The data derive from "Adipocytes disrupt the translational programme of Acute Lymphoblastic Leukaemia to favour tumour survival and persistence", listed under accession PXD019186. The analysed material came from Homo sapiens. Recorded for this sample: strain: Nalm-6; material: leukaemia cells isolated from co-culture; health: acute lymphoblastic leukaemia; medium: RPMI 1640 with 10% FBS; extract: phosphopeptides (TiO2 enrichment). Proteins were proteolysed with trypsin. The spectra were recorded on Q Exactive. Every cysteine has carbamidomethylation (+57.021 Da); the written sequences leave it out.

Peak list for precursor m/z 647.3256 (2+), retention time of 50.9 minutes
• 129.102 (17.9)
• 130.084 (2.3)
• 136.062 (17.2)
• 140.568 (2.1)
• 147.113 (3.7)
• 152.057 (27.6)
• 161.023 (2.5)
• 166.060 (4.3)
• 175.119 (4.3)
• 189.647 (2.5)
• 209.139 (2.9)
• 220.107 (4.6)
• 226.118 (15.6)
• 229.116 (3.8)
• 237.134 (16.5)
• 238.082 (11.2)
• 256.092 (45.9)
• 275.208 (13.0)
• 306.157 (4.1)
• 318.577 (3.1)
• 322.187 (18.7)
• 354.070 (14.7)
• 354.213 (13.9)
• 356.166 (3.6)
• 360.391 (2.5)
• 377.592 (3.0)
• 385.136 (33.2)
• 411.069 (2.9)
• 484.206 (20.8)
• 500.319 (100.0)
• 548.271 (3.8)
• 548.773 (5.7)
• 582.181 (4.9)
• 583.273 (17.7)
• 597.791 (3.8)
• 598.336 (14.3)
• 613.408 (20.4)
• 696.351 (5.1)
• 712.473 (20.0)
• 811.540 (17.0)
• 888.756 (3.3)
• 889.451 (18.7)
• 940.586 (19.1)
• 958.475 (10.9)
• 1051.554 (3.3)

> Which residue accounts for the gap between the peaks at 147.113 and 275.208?
The interval measures 128.095 and matches lysine (K), residue mass 128.095.

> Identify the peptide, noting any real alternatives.
S[Phospho]GEEVVIPQKK - 99%

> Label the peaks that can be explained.
y4 = 500.319; b3-98 = 256.092; b4-98 = 385.136; b5-98 = 484.206; y5 = 613.408; y6 = 712.473; y8 = 940.586; y1-18 = 129.102; b6-98 = 583.273; y7 = 811.540; int(PQ) = 226.118; b3 = 354.070; precursor-98^2+ = 598.336; int(PQK) = 354.213; y2 = 275.208; b7-98 = 696.351; b5 = 582.181; y1 = 147.113; y1-17 = 130.084

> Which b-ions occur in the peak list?
b3 and b5.

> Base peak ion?
m/z 500.319 is identified as y4, representing the last 4 residues (PQKK), charge 1+.

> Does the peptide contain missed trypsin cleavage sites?
Total missed: 1 (after K10).

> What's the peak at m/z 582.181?
m/z: 582.181 | Ion: b5 | Description: the first 5 residues (SGEEV), charge 1+